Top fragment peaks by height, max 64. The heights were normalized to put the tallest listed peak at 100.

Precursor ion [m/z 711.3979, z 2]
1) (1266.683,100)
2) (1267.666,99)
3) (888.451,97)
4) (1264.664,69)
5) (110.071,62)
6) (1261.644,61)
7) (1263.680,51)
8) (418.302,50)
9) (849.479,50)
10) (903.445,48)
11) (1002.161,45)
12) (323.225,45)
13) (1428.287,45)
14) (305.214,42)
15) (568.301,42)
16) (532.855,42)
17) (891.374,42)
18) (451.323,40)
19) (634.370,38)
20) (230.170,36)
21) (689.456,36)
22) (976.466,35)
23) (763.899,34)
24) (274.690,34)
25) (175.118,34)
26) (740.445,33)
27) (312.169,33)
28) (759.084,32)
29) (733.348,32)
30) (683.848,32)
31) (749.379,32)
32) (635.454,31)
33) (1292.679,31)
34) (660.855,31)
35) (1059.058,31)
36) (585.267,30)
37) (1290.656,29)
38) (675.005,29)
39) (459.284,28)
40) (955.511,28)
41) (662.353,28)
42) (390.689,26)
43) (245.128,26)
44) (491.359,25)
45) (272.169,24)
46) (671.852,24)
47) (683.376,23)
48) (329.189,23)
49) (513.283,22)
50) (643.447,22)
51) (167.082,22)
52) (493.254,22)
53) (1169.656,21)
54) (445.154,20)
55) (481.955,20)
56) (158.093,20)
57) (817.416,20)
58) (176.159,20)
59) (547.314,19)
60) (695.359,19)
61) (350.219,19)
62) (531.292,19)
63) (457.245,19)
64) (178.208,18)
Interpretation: [TMTpro]-ITGLC[Carbamidomethyl]PFGPR (near certain)
Modified residues: a TMTpro tag on the N-terminus and carbamidomethylation on C5 | Chemical formula: C58[13C]7H105N15[15N]2O16S | Monoisotopic mass: 1420.7821 Da | Precursor mass error: -0.6 ppm | Explained intensity: 18% | Bonds covered: 7 of 9 | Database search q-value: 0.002 | Taxon: Homo sapiens | Measured neutral mass: 1420.781 Da
Fragment matches:
158.093 y1-NH3
175.118 y1
272.169 y2
305.214 intact tag
312.169 y3-NH3
329.189 y3
418.302 b1
491.359 a2
689.456 b4
733.348 y6
849.479 b5
903.445 y8

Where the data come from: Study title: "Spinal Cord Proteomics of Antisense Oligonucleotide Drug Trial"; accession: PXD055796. Derived from Homo sapiens. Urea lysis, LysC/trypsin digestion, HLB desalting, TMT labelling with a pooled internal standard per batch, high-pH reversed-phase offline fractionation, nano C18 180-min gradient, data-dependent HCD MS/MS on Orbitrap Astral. Experimental condition: run type: fraction series; material: spinal cord tissue; extract: high-pH reversed-phase peptide fraction; fraction: 24. Digestion was done with trypsin. For these measurements the instrument was Orbitrap Astral and fragmentation was done by HCD.